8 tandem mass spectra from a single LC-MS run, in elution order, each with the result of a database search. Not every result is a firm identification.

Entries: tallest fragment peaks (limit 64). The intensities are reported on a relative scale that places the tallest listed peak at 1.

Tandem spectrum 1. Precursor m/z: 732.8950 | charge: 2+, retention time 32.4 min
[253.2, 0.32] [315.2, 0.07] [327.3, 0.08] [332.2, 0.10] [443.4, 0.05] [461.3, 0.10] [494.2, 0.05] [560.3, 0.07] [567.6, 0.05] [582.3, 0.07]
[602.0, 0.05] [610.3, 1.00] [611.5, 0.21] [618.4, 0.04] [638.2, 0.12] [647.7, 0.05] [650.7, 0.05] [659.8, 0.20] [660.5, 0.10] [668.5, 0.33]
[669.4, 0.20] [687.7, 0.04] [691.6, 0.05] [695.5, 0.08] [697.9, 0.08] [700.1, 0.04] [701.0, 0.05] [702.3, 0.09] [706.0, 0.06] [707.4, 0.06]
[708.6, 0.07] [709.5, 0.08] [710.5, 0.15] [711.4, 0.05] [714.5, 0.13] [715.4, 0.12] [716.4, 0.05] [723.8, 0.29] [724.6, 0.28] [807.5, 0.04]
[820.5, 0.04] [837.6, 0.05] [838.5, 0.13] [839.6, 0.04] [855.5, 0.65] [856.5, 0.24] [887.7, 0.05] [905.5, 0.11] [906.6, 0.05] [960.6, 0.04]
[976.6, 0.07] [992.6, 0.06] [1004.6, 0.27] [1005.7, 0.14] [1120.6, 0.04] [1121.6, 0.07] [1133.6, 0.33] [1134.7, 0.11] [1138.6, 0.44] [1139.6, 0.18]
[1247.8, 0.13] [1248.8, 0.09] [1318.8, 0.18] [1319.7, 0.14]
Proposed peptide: [+57.0215]-LRPGEPPTVENAK [very likely, 85%]
Formula: C63H105N19O21
Assignments:
[253.2, 0.32](n/a) [315.2, 0.07](y3-NH3) [327.3, 0.08](b2) [332.2, 0.10](y3) [443.4, 0.05](y4-H2O) [461.3, 0.10](y4) [494.2, 0.05](n/a) [560.3, 0.07](y5) [567.6, 0.05](n/a) [582.3, 0.07](a5)
[602.0, 0.05](n/a) [610.3, 1.00](b5) [611.5, 0.21](b5 13C) [618.4, 0.04](n/a) [638.2, 0.12](n/a) [647.7, 0.05](n/a) [650.7, 0.05](n/a) [659.8, 0.20](n/a) [660.5, 0.10](n/a) [668.5, 0.33](n/a)
[669.4, 0.20](n/a) [687.7, 0.04](n/a) [691.6, 0.05](n/a) [695.5, 0.08](n/a) [697.9, 0.08](n/a) [700.1, 0.04](n/a) [701.0, 0.05](n/a) [702.3, 0.09](n/a) [706.0, 0.06](n/a) [707.4, 0.06](b6)
[708.6, 0.07](n/a) [709.5, 0.08](n/a) [710.5, 0.15](n/a) [711.4, 0.05](n/a) [714.5, 0.13](n/a) [715.4, 0.12](n/a) [716.4, 0.05](n/a) [723.8, 0.29](precursor-H2O^2+) [724.6, 0.28](n/a) [807.5, 0.04](n/a)
[820.5, 0.04](n/a) [837.6, 0.05](y8-H2O) [838.5, 0.13](y8-NH3) [839.6, 0.04](y8-NH3 13C) [855.5, 0.65](y8) [856.5, 0.24](y8 13C) [887.7, 0.05](n/a) [905.5, 0.11](b8) [906.6, 0.05](b8 13C) [960.6, 0.04](n/a)
[976.6, 0.07](a9) [992.6, 0.06](n/a) [1004.6, 0.27](b9) [1005.7, 0.14](b9 13C) [1120.6, 0.04](y11-H2O) [1121.6, 0.07](y11-NH3) [1133.6, 0.33](b10) [1134.7, 0.11](b10 13C) [1138.6, 0.44](y11) [1139.6, 0.18](y11 13C)
[1247.8, 0.13](b11) [1248.8, 0.09](b11 13C) [1318.8, 0.18](b12) [1319.7, 0.14](b12 13C)

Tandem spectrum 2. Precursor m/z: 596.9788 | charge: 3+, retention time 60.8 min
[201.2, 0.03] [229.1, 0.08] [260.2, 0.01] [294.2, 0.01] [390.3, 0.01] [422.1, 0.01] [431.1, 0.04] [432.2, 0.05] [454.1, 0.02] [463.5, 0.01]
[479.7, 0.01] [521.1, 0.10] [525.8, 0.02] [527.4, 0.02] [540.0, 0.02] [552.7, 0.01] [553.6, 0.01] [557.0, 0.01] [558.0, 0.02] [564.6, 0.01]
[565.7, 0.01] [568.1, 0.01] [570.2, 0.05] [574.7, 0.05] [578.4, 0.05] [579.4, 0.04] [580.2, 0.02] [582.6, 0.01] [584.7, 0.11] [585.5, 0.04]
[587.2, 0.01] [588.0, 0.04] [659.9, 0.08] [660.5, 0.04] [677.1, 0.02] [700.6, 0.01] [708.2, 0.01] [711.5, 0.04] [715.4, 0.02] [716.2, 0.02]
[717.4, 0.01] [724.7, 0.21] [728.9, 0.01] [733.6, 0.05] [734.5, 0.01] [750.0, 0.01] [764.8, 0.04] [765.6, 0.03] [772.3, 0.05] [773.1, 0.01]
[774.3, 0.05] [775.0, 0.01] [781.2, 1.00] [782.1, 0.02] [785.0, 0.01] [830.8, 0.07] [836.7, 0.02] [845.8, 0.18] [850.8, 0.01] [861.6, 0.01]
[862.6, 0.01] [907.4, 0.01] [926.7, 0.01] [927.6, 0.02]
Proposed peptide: VELENGH[+57.0215]EILAHVSGK [toss-up, 60%]; alternatively VELENGHE[+57.0215]ILAHVSGK [long shot, 10%]
Same sequence; the site is what is uncertain.
Assignments, assuming the first:
[201.2, 0.03](a2) [229.1, 0.08](b2) [260.2, 0.01](n/a) [294.2, 0.01](n/a) [390.3, 0.01](n/a) [422.1, 0.01](n/a) [431.1, 0.04](n/a) [432.2, 0.05](n/a) [454.1, 0.02](n/a) [463.5, 0.01](n/a)
[479.7, 0.01](n/a) [521.1, 0.10](y14^3+) [525.8, 0.02](n/a) [527.4, 0.02](y5) [540.0, 0.02](n/a) [552.7, 0.01](n/a) [553.6, 0.01](n/a) [557.0, 0.01](n/a) [558.0, 0.02](n/a) [564.6, 0.01](n/a)
[565.7, 0.01](n/a) [568.1, 0.01](n/a) [570.2, 0.05](n/a) [574.7, 0.05](y10^2+) [578.4, 0.05](n/a) [579.4, 0.04](n/a) [580.2, 0.02](n/a) [582.6, 0.01](n/a) [584.7, 0.11](n/a) [585.5, 0.04](n/a)
[587.2, 0.01](n/a) [588.0, 0.04](n/a) [659.9, 0.08](y12^2+) [660.5, 0.04](n/a) [677.1, 0.02](n/a) [700.6, 0.01](n/a) [708.2, 0.01](n/a) [711.5, 0.04](y7) [715.4, 0.02](n/a) [716.2, 0.02](n/a)
[717.4, 0.01](n/a) [724.7, 0.21](y13^2+) [728.9, 0.01](n/a) [733.6, 0.05](n/a) [734.5, 0.01](n/a) [750.0, 0.01](n/a) [764.8, 0.04](n/a) [765.6, 0.03](n/a) [772.3, 0.05](n/a) [773.1, 0.01](n/a)
[774.3, 0.05](n/a) [775.0, 0.01](n/a) [781.2, 1.00](y14^2+) [782.1, 0.02](n/a) [785.0, 0.01](n/a) [830.8, 0.07](n/a) [836.7, 0.02](n/a) [845.8, 0.18](y15^2+) [850.8, 0.01](n/a) [861.6, 0.01](n/a)
[862.6, 0.01](n/a) [907.4, 0.01](n/a) [926.7, 0.01](n/a) [927.6, 0.02](n/a)

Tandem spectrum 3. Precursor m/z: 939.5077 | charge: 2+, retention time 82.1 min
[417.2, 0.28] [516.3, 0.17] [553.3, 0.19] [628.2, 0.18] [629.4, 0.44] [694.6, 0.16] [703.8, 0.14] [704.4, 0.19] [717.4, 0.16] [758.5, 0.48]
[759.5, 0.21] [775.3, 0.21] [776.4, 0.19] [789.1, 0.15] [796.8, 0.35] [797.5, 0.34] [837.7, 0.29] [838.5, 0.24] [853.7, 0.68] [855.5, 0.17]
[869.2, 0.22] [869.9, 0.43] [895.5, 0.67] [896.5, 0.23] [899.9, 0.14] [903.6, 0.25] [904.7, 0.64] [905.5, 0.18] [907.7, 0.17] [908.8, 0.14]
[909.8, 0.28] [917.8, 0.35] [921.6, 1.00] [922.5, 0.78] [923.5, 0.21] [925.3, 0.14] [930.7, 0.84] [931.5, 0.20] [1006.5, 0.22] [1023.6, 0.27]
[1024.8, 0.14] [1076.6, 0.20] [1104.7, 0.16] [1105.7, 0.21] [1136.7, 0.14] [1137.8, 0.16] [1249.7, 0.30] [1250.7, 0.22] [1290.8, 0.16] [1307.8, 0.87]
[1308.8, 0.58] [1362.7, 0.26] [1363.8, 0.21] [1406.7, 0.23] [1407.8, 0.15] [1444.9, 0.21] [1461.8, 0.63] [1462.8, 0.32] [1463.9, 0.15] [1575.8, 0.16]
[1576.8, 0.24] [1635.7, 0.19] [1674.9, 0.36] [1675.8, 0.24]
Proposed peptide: ATIGQ[+0.9840]VGNLQHELVNVGK [very likely, 95%]
Formula: C81H136N24O27
Assignments:
[417.2, 0.28](y4) [516.3, 0.17](y5) [553.3, 0.19](b6-H2O) [628.2, 0.18](b7) [629.4, 0.44](y6) [694.6, 0.16](n/a) [703.8, 0.14](y13^2+) [704.4, 0.19](n/a) [717.4, 0.16](n/a) [758.5, 0.48](y7)
[759.5, 0.21](y7 13C) [775.3, 0.21](n/a) [776.4, 0.19](n/a) [789.1, 0.15](n/a) [796.8, 0.35](y15^2+) [797.5, 0.34](n/a) [837.7, 0.29](n/a) [838.5, 0.24](n/a) [853.7, 0.68](y16^2+) [855.5, 0.17](b9)
[869.2, 0.22](n/a) [869.9, 0.43](n/a) [895.5, 0.67](y8) [896.5, 0.23](y8 13C) [899.9, 0.14](n/a) [903.6, 0.25](n/a) [904.7, 0.64](n/a) [905.5, 0.18](n/a) [907.7, 0.17](n/a) [908.8, 0.14](n/a)
[909.8, 0.28](n/a) [917.8, 0.35](n/a) [921.6, 1.00](n/a) [922.5, 0.78](n/a) [923.5, 0.21](n/a) [925.3, 0.14](n/a) [930.7, 0.84](precursor-H2O^2+) [931.5, 0.20](n/a) [1006.5, 0.22](y9-NH3) [1023.6, 0.27](y9)
[1024.8, 0.14](y9 13C) [1076.6, 0.20](n/a) [1104.7, 0.16](n/a) [1105.7, 0.21](n/a) [1136.7, 0.14](y10) [1137.8, 0.16](n/a) [1249.7, 0.30](b12) [1250.7, 0.22](n/a) [1290.8, 0.16](n/a) [1307.8, 0.87](y12)
[1308.8, 0.58](y12 13C) [1362.7, 0.26](b13) [1363.8, 0.21](b13 13C) [1406.7, 0.23](y13) [1407.8, 0.15](y13 13C) [1444.9, 0.21](b14-NH3) [1461.8, 0.63](b14) [1462.8, 0.32](b14 13C) [1463.9, 0.15](n/a) [1575.8, 0.16](b15)
[1576.8, 0.24](n/a) [1635.7, 0.19](n/a) [1674.9, 0.36](b16) [1675.8, 0.24](b16 13C)

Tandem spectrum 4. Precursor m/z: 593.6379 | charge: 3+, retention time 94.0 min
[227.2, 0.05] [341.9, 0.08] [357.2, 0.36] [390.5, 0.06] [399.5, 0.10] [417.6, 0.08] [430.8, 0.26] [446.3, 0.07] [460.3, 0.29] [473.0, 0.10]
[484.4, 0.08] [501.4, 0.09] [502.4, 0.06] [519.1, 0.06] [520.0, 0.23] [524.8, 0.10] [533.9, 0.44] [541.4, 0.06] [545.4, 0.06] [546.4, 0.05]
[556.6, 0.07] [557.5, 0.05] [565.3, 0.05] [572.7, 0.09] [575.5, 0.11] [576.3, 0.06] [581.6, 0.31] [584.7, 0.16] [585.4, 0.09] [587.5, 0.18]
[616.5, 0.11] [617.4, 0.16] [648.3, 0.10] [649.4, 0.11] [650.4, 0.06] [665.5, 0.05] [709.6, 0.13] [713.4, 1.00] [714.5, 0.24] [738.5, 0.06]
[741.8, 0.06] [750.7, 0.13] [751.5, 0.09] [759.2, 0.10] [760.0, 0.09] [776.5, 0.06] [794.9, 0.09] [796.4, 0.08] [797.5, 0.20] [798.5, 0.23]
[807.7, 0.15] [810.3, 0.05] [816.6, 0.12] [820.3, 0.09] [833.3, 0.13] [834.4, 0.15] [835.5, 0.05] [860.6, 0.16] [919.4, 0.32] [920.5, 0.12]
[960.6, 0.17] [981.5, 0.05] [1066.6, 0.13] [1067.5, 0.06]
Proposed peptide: [+57.0215]-AKEDGFDVFPVAEAVK [toss-up, 40%]; alternatively AKEDGFD[+57.0215]VFPVAEAVK [long shot, 15%]; alternatively AK[+57.0215]EDGFDVFPVAEAVK [long shot, 10%]
Same sequence; the site is what is uncertain.
Assignments, assuming the first:
[227.2, 0.05](n/a) [341.9, 0.08](n/a) [357.2, 0.36](y7^2+) [390.5, 0.06](n/a) [399.5, 0.10](n/a) [417.6, 0.08](n/a) [430.8, 0.26](y8^2+) [446.3, 0.07](y4) [460.3, 0.29](b8^2+) [473.0, 0.10](n/a)
[484.4, 0.08](n/a) [501.4, 0.09](b4) [502.4, 0.06](n/a) [519.1, 0.06](n/a) [520.0, 0.23](n/a) [524.8, 0.10](b9-H2O^2+) [533.9, 0.44](b9^2+) [541.4, 0.06](b5-NH3) [545.4, 0.06](n/a) [546.4, 0.05](n/a)
[556.6, 0.07](n/a) [557.5, 0.05](n/a) [565.3, 0.05](n/a) [572.7, 0.09](n/a) [575.5, 0.11](n/a) [576.3, 0.06](n/a) [581.6, 0.31](n/a) [584.7, 0.16](n/a) [585.4, 0.09](n/a) [587.5, 0.18](n/a)
[616.5, 0.11](y6) [617.4, 0.16](n/a) [648.3, 0.10](n/a) [649.4, 0.11](n/a) [650.4, 0.06](n/a) [665.5, 0.05](n/a) [709.6, 0.13](n/a) [713.4, 1.00](y7) [714.5, 0.24](y7 13C) [738.5, 0.06](n/a)
[741.8, 0.06](n/a) [750.7, 0.13](n/a) [751.5, 0.09](n/a) [759.2, 0.10](n/a) [760.0, 0.09](n/a) [776.5, 0.06](n/a) [794.9, 0.09](n/a) [796.4, 0.08](n/a) [797.5, 0.20](n/a) [798.5, 0.23](n/a)
[807.7, 0.15](n/a) [810.3, 0.05](n/a) [816.6, 0.12](n/a) [820.3, 0.09](b7) [833.3, 0.13](n/a) [834.4, 0.15](n/a) [835.5, 0.05](n/a) [860.6, 0.16](y8) [919.4, 0.32](b8) [920.5, 0.12](b8 13C)
[960.6, 0.17](n/a) [981.5, 0.05](n/a) [1066.6, 0.13](b9) [1067.5, 0.06](b9 13C)

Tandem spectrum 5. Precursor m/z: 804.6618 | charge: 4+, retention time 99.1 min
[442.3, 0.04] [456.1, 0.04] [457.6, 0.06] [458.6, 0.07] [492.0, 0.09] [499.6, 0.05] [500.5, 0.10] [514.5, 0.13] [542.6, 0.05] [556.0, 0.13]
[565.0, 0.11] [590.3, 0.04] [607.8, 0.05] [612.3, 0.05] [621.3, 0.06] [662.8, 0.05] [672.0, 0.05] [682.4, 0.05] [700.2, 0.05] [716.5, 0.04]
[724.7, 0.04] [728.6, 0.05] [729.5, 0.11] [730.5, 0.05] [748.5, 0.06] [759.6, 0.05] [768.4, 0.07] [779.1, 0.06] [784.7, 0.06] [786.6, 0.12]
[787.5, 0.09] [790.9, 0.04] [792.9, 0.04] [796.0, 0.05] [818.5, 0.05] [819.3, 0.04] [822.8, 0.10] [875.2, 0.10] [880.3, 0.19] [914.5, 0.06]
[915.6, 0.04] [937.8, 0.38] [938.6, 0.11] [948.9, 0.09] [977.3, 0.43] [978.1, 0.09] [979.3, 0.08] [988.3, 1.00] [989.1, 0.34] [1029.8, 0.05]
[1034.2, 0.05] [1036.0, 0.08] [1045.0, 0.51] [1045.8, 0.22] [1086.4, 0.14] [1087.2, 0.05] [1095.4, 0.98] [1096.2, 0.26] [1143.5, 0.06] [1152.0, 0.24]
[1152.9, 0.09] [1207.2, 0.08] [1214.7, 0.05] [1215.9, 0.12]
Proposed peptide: M[+15.9949]KD[-18.0106]TQLAQITLTDDSTGAIANPIHLSTAYK [toss-up, 45%]; alternatively M[+15.9949]KDT[-18.0106]QLAQITLTDDSTGAIANPIHLSTAYK [toss-up, 40%]
Same sequence; the site is what is uncertain.
Assignments, assuming the first:
[442.3, 0.04](n/a) [456.1, 0.04](n/a) [457.6, 0.06](n/a) [458.6, 0.07](n/a) [492.0, 0.09](n/a) [499.6, 0.05](n/a) [500.5, 0.10](n/a) [514.5, 0.13](b9^2+) [542.6, 0.05](n/a) [556.0, 0.13](n/a)
[565.0, 0.11](b10^2+) [590.3, 0.04](n/a) [607.8, 0.05](n/a) [612.3, 0.05](n/a) [621.3, 0.06](n/a) [662.8, 0.05](n/a) [672.0, 0.05](n/a) [682.4, 0.05](y6) [700.2, 0.05](n/a) [716.5, 0.04](n/a)
[724.7, 0.04](n/a) [728.6, 0.05](n/a) [729.5, 0.11](b13^2+) [730.5, 0.05](n/a) [748.5, 0.06](n/a) [759.6, 0.05](n/a) [768.4, 0.07](n/a) [779.1, 0.06](y15^2+) [784.7, 0.06](n/a) [786.6, 0.12](n/a)
[787.5, 0.09](n/a) [790.9, 0.04](n/a) [792.9, 0.04](n/a) [796.0, 0.05](n/a) [818.5, 0.05](n/a) [819.3, 0.04](n/a) [822.8, 0.10](y16^2+) [875.2, 0.10](n/a) [880.3, 0.19](y17^2+) [914.5, 0.06](n/a)
[915.6, 0.04](n/a) [937.8, 0.38](y18^2+) [938.6, 0.11](n/a) [948.9, 0.09](n/a) [977.3, 0.43](n/a) [978.1, 0.09](n/a) [979.3, 0.08](n/a) [988.3, 1.00](y19^2+) [989.1, 0.34](n/a) [1029.8, 0.05](n/a)
[1034.2, 0.05](n/a) [1036.0, 0.08](n/a) [1045.0, 0.51](y20^2+) [1045.8, 0.22](n/a) [1086.4, 0.14](n/a) [1087.2, 0.05](n/a) [1095.4, 0.98](y21^2+) [1096.2, 0.26](n/a) [1143.5, 0.06](y10) [1152.0, 0.24](y22^2+)
[1152.9, 0.09](n/a) [1207.2, 0.08](n/a) [1214.7, 0.05](y11) [1215.9, 0.12](y23^2+)

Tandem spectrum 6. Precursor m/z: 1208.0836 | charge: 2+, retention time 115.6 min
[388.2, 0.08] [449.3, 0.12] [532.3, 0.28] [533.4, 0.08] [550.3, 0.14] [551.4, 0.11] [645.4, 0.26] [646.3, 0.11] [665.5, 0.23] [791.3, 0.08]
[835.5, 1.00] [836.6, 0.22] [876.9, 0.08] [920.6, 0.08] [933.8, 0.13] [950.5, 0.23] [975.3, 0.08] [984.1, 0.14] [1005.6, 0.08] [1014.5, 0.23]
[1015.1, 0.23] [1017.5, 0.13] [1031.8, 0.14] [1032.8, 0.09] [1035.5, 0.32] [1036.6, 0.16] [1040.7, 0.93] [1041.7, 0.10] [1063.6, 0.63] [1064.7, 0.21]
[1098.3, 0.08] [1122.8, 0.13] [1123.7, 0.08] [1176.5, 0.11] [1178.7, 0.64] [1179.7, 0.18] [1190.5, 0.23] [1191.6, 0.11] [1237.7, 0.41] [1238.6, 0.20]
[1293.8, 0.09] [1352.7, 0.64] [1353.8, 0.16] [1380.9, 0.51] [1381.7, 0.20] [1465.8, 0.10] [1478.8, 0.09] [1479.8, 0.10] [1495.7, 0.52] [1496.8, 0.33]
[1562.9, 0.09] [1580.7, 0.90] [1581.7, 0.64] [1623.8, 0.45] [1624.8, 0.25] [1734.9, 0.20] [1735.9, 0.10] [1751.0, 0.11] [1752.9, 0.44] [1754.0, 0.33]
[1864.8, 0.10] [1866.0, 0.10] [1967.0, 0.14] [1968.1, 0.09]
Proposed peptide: [+57.0215]-YDITIEKDSDDLDGLNYLAGK [likely, 65%]; alternatively YD[+57.0215]ITIEKDSDDLDGLNYLAGK [long shot, 5%]
Same sequence; the site is what is uncertain.
Assignments, assuming the first:
[388.2, 0.08](y4) [449.3, 0.12](b3) [532.3, 0.28](b4-H2O) [533.4, 0.08](n/a) [550.3, 0.14](b4) [551.4, 0.11](n/a) [645.4, 0.26](b5-H2O) [646.3, 0.11](b5-H2O 13C) [665.5, 0.23](y6) [791.3, 0.08](n/a)
[835.5, 1.00](y8) [836.6, 0.22](y8 13C) [876.9, 0.08](y16^2+) [920.6, 0.08](b7) [933.8, 0.13](y17^2+) [950.5, 0.23](y9) [975.3, 0.08](y18-H2O^2+) [984.1, 0.14](y18^2+) [1005.6, 0.08](n/a) [1014.5, 0.23](b17^2+)
[1015.1, 0.23](n/a) [1017.5, 0.13](b8-H2O) [1031.8, 0.14](y19-H2O^2+) [1032.8, 0.09](n/a) [1035.5, 0.32](b8) [1036.6, 0.16](b8 13C) [1040.7, 0.93](y19^2+) [1041.7, 0.10](n/a) [1063.6, 0.63](y10) [1064.7, 0.21](y10 13C)
[1098.3, 0.08](y20^2+) [1122.8, 0.13](n/a) [1123.7, 0.08](n/a) [1176.5, 0.11](n/a) [1178.7, 0.64](y11) [1179.7, 0.18](y11 13C) [1190.5, 0.23](n/a) [1191.6, 0.11](n/a) [1237.7, 0.41](b10) [1238.6, 0.20](b10 13C)
[1293.8, 0.09](y12) [1352.7, 0.64](b11) [1353.8, 0.16](b11 13C) [1380.9, 0.51](y13) [1381.7, 0.20](y13 13C) [1465.8, 0.10](b12) [1478.8, 0.09](n/a) [1479.8, 0.10](n/a) [1495.7, 0.52](y14) [1496.8, 0.33](y14 13C)
[1562.9, 0.09](n/a) [1580.7, 0.90](b13) [1581.7, 0.64](b13 13C) [1623.8, 0.45](y15) [1624.8, 0.25](y15 13C) [1734.9, 0.20](y16-H2O) [1735.9, 0.10](n/a) [1751.0, 0.11](b15) [1752.9, 0.44](y16) [1754.0, 0.33](y16 13C)
[1864.8, 0.10](b16) [1866.0, 0.10](y17) [1967.0, 0.14](y18) [1968.1, 0.09](y18 13C)

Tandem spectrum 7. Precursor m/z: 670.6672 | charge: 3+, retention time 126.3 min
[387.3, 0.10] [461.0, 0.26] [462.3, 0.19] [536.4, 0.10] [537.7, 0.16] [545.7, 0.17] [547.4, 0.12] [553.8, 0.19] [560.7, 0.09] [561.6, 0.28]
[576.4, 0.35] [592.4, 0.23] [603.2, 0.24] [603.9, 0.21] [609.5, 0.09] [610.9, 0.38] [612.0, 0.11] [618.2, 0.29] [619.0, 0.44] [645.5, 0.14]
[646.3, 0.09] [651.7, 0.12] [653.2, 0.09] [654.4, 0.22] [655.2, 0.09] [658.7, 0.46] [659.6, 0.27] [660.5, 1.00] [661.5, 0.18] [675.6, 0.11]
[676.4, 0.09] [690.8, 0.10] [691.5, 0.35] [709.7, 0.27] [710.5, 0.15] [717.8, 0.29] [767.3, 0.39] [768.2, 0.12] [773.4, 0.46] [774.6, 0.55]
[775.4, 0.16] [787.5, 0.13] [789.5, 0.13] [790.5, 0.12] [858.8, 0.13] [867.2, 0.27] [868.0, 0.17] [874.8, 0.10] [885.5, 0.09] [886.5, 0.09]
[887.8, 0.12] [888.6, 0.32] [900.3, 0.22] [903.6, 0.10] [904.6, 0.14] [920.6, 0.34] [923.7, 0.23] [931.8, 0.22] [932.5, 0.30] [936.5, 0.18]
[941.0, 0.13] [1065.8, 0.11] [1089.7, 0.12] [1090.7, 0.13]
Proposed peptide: no confident match

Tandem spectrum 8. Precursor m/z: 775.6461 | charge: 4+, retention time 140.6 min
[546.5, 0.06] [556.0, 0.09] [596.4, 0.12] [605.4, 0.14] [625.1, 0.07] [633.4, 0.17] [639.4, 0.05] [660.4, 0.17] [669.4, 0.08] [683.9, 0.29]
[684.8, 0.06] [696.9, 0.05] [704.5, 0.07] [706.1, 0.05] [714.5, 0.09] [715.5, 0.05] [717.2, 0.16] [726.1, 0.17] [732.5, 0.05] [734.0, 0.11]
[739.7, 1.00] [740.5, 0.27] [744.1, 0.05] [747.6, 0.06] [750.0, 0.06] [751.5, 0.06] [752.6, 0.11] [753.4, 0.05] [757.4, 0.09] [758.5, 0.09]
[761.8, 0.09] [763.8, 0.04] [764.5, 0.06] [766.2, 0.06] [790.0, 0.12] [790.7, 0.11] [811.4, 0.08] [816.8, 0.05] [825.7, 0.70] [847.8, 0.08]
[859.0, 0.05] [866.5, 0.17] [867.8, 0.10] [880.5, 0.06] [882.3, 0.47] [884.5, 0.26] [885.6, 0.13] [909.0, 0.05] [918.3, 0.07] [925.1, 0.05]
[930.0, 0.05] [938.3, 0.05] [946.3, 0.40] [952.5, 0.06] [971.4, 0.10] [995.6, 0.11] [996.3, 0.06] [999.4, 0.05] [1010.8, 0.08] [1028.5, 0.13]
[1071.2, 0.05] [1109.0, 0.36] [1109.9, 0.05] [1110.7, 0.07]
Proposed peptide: [+57.0215]-VHETDTGSPEVQIAVLTAEINAVNEHLR [toss-up, 55%]; alternatively VH[+57.0215]ETDTGSPEVQIAVLTAEINAVNEHLR [long shot, 15%]
Same sequence; the site is what is uncertain.
Assignments, assuming the first:
[546.5, 0.06](n/a) [556.0, 0.09](b10^2+) [596.4, 0.12](n/a) [605.4, 0.14](b11^2+) [625.1, 0.07](n/a) [633.4, 0.17](y11^2+) [639.4, 0.05](n/a) [660.4, 0.17](n/a) [669.4, 0.08](b12^2+) [683.9, 0.29](y12^2+)
[684.8, 0.06](n/a) [696.9, 0.05](n/a) [704.5, 0.07](n/a) [706.1, 0.05](n/a) [714.5, 0.09](n/a) [715.5, 0.05](n/a) [717.2, 0.16](n/a) [726.1, 0.17](b13^2+) [732.5, 0.05](n/a) [734.0, 0.11](n/a)
[739.7, 1.00](y20^3+) [740.5, 0.27](n/a) [744.1, 0.05](n/a) [747.6, 0.06](n/a) [750.0, 0.06](n/a) [751.5, 0.06](n/a) [752.6, 0.11](b14-H2O^2+) [753.4, 0.05](n/a) [757.4, 0.09](n/a) [758.5, 0.09](n/a)
[761.8, 0.09](b14^2+) [763.8, 0.04](n/a) [764.5, 0.06](n/a) [766.2, 0.06](n/a) [790.0, 0.12](y14^2+) [790.7, 0.11](n/a) [811.4, 0.08](n/a) [816.8, 0.05](n/a) [825.7, 0.70](y15^2+) [847.8, 0.08](n/a)
[859.0, 0.05](n/a) [866.5, 0.17](n/a) [867.8, 0.10](b16^2+) [880.5, 0.06](n/a) [882.3, 0.47](y16^2+) [884.5, 0.26](b8) [885.6, 0.13](b8 13C) [909.0, 0.05](n/a) [918.3, 0.07](n/a) [925.1, 0.05](n/a)
[930.0, 0.05](n/a) [938.3, 0.05](n/a) [946.3, 0.40](y17^2+) [952.5, 0.06](y8) [971.4, 0.10](n/a) [995.6, 0.11](y18^2+) [996.3, 0.06](n/a) [999.4, 0.05](n/a) [1010.8, 0.08](n/a) [1028.5, 0.13](n/a)
[1071.2, 0.05](n/a) [1109.0, 0.36](y20^2+) [1109.9, 0.05](n/a) [1110.7, 0.07](n/a)

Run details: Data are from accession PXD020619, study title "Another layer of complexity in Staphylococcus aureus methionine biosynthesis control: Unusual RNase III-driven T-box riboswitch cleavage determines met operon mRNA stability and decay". Sample species: Staphylococcus aureus subsp. aureus str. Newman. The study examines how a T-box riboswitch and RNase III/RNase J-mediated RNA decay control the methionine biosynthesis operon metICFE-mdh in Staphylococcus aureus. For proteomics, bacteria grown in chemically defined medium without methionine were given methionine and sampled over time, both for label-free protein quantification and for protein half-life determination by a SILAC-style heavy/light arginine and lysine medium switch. Experimental condition: strain: Newman; material: cells; medium: chemically defined medium without methionine; treatment: methionine addition after methionine deprivation; dose: 10 mM methionine; time: 60 min after methionine addition; method: Orbitrap Elite, label-free. Enzyme used for proteolysis: trypsin. How were the ions fragmented? By CID. Fragment masses are of low resolution, good to about 0.5 m/z.